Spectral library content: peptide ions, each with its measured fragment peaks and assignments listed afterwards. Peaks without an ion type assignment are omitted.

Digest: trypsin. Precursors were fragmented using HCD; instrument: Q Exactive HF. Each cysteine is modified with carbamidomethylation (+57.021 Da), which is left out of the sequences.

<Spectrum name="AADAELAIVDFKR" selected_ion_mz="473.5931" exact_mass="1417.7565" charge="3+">
<mzs>120.081 143.081 175.119 217.134 258.109 316.114 565.312 664.379 777.463 848.498 961.577</mzs>
<intensities>100.0 15.2 12.8 4.7 4.3 4.7 3.2 6.1 4.5 6.0 2.7</intensities>
<ann>"F immonium" "b2" "y1" "y3-NH3^2+" "b3" "int DAE" "y4" "y5" "y6" "y7" "y8"</ann>
</Spectrum>
Confidence: 0.99

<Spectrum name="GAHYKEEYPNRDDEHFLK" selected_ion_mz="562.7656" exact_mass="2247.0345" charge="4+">
<mzs>120.081 129.066 129.102 130.086 136.076 147.113 248.114 260.197 266.125 273.135 301.129 401.194 407.266 429.184 598.257 635.813 668.314 686.324 717.344 727.301 815.368 852.867 853.367</mzs>
<intensities>100.0 9.8 85.4 45.9 62.7 57.5 19.1 26.0 39.8 8.1 12.7 6.5 12.3 12.1 8.4 26.6 7.2 6.3 6.3 7.6 11.5 12.5 16.6</intensities>
<ann>"F immonium" "b2" "y1-H2O" "y1-NH3" "Y immonium" "y1" "b3-H2O" "y2" "b3" "int HY-CO" "int HY" "a4" "y3" "b4" "int PNRDD" "y10^2+" "b6-H2O" "b6" "y11^2+" "int PNRDDE" "b7" "b14^2+" "b14^2+ iso1"</ann>
</Spectrum>
Confidence: 0.99

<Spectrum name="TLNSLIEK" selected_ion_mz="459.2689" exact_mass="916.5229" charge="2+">
<mzs>129.102 130.086 147.113 173.128 183.113 187.144 201.123 202.084 215.139 258.146 276.155 315.167 389.238 589.355 703.402</mzs>
<intensities>23.0 13.3 26.2 12.4 2.5 100.0 8.3 3.9 10.0 4.0 5.8 9.8 4.9 3.9 12.7</intensities>
<ann>"y1-H2O" "y1-NH3" "y1" "int SL-CO" "int SL-H2O" "a2" "int SL" "int NS" "b2" "y2-H2O" "y2" "int LNS" "y3" "y5" "y6"</ann>
</Spectrum>
Confidence: 0.99